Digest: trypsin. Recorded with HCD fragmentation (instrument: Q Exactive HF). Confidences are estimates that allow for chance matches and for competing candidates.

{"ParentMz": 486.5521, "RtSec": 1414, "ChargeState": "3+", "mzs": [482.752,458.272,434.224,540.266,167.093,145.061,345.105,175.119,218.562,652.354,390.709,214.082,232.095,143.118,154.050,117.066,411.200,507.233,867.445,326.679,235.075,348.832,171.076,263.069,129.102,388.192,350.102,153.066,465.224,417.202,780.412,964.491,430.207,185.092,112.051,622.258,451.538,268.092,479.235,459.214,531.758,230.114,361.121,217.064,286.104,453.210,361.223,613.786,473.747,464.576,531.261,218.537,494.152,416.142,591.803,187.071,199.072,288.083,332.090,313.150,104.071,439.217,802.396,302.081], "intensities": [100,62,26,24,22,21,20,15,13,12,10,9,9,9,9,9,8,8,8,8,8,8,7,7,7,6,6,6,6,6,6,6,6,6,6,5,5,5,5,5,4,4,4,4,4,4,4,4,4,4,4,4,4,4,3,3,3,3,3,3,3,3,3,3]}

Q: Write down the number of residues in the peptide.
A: 14 residues long.

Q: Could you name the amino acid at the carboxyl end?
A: R, that is, arginine.

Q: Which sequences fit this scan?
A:
  SGSM[Oxidation]DPSGAH[Carbamidomethyl]PSVR | 90%

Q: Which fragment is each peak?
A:
- 175.12: y1
- 361.22: y3
- 458.27: y4
- 652.35: y5
- 326.68: y5^2+
- 780.41: y7
- 390.71: y7^2+
- 867.45: y8
- 434.22: y8^2+
- 964.49: y9
- 482.75: y9^2+
- 540.27: y10^2+
- 613.79: y11^2+
- 145.06: b2
- 232.10: b3
- 494.15: b5
- 473.75: y9-H2O^2+
- 531.26: y10-H2O^2+
- 531.76: y10-NH3^2+
- 214.08: b3-H2O
- 361.12: b4-H2O
- 117.07: a2
- 185.09: PS internal
- 217.06: SM[Oxidation]-H2O internal
- 235.08: SM[Oxidation] internal
- 263.07: M[Oxidation]D internal
- 313.15: PSGA internal
- 332.09: SM[Oxidation]D-H2O internal
- 350.10: SM[Oxidation]D internal
- 507.23: PSGAH[Carbamidomethyl] internal

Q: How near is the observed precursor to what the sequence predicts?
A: By calculation the m/z is 486.5528, which means an error of -1.4 ppm.

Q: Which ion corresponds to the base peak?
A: Peak at m/z 482.752, assigned y9^2+: the last 9 residues (PSGAHPSVR), charge 2+.

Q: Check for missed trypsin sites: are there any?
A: No.